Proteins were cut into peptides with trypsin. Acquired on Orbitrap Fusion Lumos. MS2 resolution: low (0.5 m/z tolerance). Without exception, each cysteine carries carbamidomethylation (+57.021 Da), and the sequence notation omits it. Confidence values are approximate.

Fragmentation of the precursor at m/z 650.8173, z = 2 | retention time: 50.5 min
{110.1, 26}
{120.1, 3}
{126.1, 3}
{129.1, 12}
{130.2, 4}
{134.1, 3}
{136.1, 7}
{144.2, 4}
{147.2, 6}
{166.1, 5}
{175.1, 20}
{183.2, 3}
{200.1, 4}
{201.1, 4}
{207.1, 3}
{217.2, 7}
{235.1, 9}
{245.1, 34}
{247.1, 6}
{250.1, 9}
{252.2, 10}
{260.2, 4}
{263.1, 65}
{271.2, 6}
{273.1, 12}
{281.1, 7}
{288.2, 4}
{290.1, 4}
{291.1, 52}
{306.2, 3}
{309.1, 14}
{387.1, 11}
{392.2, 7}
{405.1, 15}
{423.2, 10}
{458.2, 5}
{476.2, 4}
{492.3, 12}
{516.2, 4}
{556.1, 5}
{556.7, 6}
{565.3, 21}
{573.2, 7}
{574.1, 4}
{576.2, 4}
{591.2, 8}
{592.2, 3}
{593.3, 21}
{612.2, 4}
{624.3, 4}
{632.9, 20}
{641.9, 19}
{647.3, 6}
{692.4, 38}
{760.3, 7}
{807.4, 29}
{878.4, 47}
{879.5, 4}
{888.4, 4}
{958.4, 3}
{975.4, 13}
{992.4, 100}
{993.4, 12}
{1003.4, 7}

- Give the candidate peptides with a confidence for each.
  * (ac)-EHNADVTGFIR (0.85)

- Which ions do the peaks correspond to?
  110.1 is imm. H; 120.1 is imm. F; 144.2 is a1; 175.1 is y1; 271.2 is y2-17; 281.1 is a2; 288.2 is y2; 291.1 is b2-18; 309.1 is b2; 405.1 is b3-18; 423.2 is b3; 476.2 is b4-18; 492.3 is y4; 565.3 is y10^2; 591.2 is b5-18; 593.3 is y5; 641.9 is p-18^2; 692.4 is y6; 807.4 is y7; 878.4 is y8; 879.5 is y8 M+1; 975.4 is y9-17; 992.4 is y9; 993.4 is y9 M+1

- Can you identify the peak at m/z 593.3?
  m/z 593.3 is assigned as y5, that is, the last 5 residues (TGFIR), charge 1+.

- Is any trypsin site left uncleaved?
  No missed sites.

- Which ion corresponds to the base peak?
  m/z 992.4 is labelled y9, which refers to the last 9 residues (NADVTGFIR), charge 1+.